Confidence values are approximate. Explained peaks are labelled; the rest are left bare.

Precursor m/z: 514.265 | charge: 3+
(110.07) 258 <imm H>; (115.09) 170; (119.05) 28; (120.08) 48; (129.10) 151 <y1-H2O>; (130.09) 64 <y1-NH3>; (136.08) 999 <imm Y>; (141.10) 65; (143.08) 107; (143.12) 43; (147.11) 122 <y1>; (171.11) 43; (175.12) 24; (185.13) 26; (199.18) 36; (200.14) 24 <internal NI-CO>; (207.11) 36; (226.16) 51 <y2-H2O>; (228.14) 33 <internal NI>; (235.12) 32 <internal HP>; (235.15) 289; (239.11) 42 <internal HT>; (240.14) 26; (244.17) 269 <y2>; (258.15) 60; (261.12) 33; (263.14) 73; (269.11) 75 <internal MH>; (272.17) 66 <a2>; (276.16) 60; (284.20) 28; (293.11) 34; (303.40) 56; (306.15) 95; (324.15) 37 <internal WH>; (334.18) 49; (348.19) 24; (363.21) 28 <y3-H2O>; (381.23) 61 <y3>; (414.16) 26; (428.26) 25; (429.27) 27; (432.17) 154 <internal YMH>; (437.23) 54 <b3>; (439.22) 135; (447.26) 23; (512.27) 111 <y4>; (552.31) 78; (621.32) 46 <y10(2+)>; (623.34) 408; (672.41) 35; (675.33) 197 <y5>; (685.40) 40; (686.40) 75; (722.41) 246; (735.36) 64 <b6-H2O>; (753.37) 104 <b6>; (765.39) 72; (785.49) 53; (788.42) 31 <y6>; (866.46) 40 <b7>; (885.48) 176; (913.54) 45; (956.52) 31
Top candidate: LWHTTNIYMHPK (confidence 0.99)
Formula: C72H105N19O17S | Explained intensity: 51% | Bonds covered: 8 of 11 | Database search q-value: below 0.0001
Further peaks fit a co-eluting peptide: AAYVALYEK [z=2] - b2 143.08, y2 276.16, b3 306.15, y3 439.22, y4 552.31, y5 623.34, y6 722.41, y7 885.48, y8 956.52

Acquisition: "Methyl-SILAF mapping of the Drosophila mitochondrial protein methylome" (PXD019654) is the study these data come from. The sample was taken from Drosophila melanogaster. Larvae grown on holidic food with light or isotope-labelled serine; total larval proteins reduced, alkylated, trypsin-digested, desalted on C18; LC-MS/MS on Q Exactive HF. Proteins were cut into peptides with trypsin. Fragmentation mode: HCD.